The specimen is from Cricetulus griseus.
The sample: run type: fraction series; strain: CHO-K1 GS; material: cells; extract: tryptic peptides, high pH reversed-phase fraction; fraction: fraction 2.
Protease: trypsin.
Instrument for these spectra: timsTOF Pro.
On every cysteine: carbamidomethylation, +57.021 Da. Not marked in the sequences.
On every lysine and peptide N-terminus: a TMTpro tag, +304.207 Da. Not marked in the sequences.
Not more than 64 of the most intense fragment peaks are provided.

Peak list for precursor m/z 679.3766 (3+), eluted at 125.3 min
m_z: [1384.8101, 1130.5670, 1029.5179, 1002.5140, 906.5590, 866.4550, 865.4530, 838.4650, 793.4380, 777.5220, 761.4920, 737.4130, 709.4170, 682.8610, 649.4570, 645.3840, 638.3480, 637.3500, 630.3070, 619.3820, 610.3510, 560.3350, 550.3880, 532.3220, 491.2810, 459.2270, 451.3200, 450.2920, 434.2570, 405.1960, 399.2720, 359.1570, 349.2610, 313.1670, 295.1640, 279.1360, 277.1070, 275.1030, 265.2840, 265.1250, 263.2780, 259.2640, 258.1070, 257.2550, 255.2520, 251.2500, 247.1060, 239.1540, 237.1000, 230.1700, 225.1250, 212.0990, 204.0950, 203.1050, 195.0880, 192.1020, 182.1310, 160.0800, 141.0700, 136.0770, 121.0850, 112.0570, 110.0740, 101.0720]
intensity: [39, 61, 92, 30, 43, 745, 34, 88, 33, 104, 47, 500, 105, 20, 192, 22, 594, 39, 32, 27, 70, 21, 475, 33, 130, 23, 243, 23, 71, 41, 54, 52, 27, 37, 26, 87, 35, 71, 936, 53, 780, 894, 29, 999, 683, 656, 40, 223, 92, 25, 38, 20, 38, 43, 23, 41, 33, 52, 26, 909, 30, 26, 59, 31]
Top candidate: EGFVEYTEQVVK (confidence 0.99)
Modifications: only the fixed ones | Mass error: -2.1 ppm | Intensity explained: 40% | Bond coverage: 11 of 11 | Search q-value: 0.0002 | Neutral mass: 2035.108 Da | Stretches of unproven order: none
Assigned peaks: 451.3200 [y1]; 550.3880 [y2]; 649.4570 [y3]; 777.5220 [y4]; 906.5590 [y5]; 434.2570 [b1]; 491.2810 [b2]; 638.3480 [b3]; 737.4130 [b4]; 866.4550 [b5]; 1029.5179 [b6]; 1130.5670 [b7]; 610.3510 [a3]; 709.4170 [a4]; 838.4650 [a5]; 359.1570 [TEQ internal]; 101.0720 [Q immonium]; 136.0770 [Y immonium]